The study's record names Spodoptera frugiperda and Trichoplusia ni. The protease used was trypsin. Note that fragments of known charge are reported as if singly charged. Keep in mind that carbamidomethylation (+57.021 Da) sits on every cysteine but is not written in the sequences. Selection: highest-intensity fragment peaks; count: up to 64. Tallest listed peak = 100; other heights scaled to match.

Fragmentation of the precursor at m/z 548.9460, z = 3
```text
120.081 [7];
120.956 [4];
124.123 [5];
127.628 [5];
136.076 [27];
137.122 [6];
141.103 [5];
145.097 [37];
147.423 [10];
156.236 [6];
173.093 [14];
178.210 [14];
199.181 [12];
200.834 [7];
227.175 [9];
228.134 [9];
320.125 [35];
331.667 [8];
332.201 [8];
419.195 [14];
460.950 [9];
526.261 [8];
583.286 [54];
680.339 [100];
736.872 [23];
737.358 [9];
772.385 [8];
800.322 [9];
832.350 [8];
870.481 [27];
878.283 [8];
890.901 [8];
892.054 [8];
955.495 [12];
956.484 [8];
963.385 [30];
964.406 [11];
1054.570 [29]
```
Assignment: TADGFVVVEGKHEEK
Conf.: strong
Formula: C72H113N19O25 | Matched intensity: 29% | Cleavages seen: 4 of 14 | Protein: Protein lethal(2)essential for life-like (LOC113498102, A0A7E5VZV9) | Residues the ladder does not order: D3-V6, V8-K15
Assignments:
145.097	a2
320.125	int(DGF)
1054.570	y9
736.872	y13++
173.093	b2
419.195	int(DGFV)
955.495	y8
772.385	y14++
120.081	imm(F)